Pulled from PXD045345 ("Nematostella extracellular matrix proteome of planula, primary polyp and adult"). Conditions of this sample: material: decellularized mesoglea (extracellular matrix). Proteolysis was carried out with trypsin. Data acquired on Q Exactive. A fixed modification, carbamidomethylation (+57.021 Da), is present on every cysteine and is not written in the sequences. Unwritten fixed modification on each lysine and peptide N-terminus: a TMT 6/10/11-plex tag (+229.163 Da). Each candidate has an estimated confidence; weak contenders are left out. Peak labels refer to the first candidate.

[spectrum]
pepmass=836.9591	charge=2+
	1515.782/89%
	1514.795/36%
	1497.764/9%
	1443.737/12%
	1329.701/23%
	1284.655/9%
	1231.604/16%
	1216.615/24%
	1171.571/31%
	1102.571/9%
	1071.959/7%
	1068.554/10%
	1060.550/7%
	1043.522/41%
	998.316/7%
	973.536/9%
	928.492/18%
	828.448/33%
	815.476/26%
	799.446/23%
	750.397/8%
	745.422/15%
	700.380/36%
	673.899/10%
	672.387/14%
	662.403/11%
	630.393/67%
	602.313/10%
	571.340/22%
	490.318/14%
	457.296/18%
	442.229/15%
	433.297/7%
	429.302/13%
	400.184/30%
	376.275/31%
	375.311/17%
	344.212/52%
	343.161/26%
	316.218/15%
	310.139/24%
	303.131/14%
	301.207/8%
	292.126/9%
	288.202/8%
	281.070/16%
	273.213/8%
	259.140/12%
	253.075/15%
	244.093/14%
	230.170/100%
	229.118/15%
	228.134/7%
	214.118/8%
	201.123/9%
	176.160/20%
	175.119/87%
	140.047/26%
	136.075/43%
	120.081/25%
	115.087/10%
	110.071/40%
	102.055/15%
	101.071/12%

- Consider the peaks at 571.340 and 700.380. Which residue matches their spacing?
  The match is glutamate (E): gap 129.040, residue mass 129.043.

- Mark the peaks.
  - y(1) +R, 175.119
- y(5), 630.393
- y(6) +N(+0.98), 745.422
- y(8) +VE, 973.536
- y(9) +E, 1102.571
- y(10) +N, 1216.615
- y(11) +I, 1329.701
- b(1) +N, 344.212
- b(2) +I, 457.296
- b(3) +N, 571.340
- b(4) +E, 700.380
- b(5) +V, 799.446
- b(6) +E, 928.492
- b(7) +N(+0.98), 1043.522
- b(8) +Q, 1171.571
- b(9) +I, 1284.655
- y(2)-NH3, 259.140
- a(1), 316.218
- a(2), 429.302
- a(4), 672.387
- prec-NH3++, 828.448
- int NEV, 343.161
- immonium Q, 101.071
- immonium E, 102.055
- intact tag, 230.170

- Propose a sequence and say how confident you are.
  NINEVEN(+0.98)QILTR
How sure: near certain
Alternatives: -

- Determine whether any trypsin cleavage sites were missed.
  None.

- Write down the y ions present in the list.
  y1, y5, y6, y8, y9, y10 and y11.